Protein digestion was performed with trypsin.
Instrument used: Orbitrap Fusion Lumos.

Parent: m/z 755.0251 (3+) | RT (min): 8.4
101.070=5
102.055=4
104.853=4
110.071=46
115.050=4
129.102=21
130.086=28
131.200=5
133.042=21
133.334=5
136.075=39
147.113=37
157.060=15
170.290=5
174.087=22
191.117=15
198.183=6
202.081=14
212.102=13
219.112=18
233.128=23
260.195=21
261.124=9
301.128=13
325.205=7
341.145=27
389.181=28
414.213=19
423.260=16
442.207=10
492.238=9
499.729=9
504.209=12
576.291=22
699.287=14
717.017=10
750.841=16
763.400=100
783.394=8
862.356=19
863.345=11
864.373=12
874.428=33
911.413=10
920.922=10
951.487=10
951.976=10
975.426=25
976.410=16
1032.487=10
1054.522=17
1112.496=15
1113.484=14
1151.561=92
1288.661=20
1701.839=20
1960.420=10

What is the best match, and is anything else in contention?
NSC(cam)SLHYIHPYQPNEYLK (99%)

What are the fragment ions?
763.400 -> y6+ | 1151.561 -> y9+ | 110.071 -> Imm-H | 136.075 -> Imm-Y | 147.113 -> y1+ | 874.428 -> y7-NH3+ | 389.181 -> PYQ internal | 130.086 -> y1-NH3+ | 341.145 -> b6-H2O++ | 975.426 -> b8+ | 233.128 -> PY-CO internal | 576.291 -> y9++ | 174.087 -> a2+ | 260.195 -> y2+ | 129.102 -> y1-H2O+ | 133.042 -> Imm-C(cam) | 1701.839 -> y13+ | 414.213 -> LHY internal | 862.356 -> b7+ | 1054.522 -> y8+ | 750.841 -> b12++ | 423.260 -> y3+ | 1112.496 -> b9+ | 202.081 -> b2+ | 699.287 -> b6+ | 301.128 -> HY internal | 212.102 -> PN internal | 504.209 -> PNEY internal | 951.487 -> y15++ | 261.124 -> PY internal | 101.070 -> Imm-Q | 102.055 -> Imm-E

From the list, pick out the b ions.
b2, b6, b7, b8, b9 and b12.

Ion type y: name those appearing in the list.
y1, y2, y3, y6, y8, y9, y13 and y15.